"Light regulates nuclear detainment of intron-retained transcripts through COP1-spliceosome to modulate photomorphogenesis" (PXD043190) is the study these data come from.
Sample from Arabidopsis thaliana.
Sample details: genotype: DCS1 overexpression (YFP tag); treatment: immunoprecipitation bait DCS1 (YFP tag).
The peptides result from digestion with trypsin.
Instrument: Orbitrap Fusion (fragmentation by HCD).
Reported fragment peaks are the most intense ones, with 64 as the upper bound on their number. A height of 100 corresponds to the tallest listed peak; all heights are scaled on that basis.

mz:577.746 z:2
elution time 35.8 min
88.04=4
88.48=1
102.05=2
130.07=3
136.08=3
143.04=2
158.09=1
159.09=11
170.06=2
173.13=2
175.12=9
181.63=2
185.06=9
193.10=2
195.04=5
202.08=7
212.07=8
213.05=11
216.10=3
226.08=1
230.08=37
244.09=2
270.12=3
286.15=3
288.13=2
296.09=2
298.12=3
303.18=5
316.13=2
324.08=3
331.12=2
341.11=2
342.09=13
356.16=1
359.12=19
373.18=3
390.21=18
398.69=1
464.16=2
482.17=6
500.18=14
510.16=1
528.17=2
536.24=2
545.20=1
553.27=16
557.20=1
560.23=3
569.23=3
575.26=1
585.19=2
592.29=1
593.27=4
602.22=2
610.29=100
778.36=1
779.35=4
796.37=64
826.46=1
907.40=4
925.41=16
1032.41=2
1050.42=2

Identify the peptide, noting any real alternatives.
DNEWGYSQR
Confidence: very high, 99%
Next best: nothing close

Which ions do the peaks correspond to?
88.04: a(1)+, 102.05: E immonium, 136.08: Y immonium, 158.09: y(1)-NH3+, 159.09: W immonium, 175.12: y(1)+, 202.08: a(2)+, 212.07: b(2)-H2O+, 213.05: b(2)-NH3+, 216.10: internal SQ, 226.08: internal NE-H2O, 230.08: b(2)+, 244.09: internal NE, 286.15: y(2)-NH3+, 288.13: internal EW-CO, 298.12: internal EW-H2O, 303.18: y(2)+, 316.13: internal EW, 331.12: a(3)+, 341.11: b(3)-H2O+, 342.09: b(3)-NH3+, 359.12: b(3)+, 373.18: y(3)-NH3+, 390.21: y(3)+, 398.69: y(6)++, 528.17: b(4)-NH3+, 536.24: y(4)-NH3+, 545.20: b(4)+, 553.27: y(4)+, 569.23: prec-NH3++, 585.19: b(5)-NH3+, 592.29: y(5)-H2O+, 593.27: y(5)-NH3+, 602.22: b(5)+, 610.29: y(5)+, 778.36: y(6)-H2O+, 779.35: y(6)-NH3+, 796.37: y(6)+, 907.40: y(7)-H2O+, 925.41: y(7)+

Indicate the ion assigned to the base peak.
The peak at m/z 610.29 belongs to y(5)+, i.e. the last 5 residues (GYSQR), charge 1+.

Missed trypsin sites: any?
No missed sites.

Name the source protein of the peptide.
Glyceraldehyde-3-phosphate dehydrogenase GAPA1, chloroplastic (GAPA1, P25856), residues 375 to 383; the same sequence is also encoded elsewhere (other genes: 7).

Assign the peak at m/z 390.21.
That's y(3)+ at m/z 390.21, in other words the last 3 residues (SQR), charge 1+.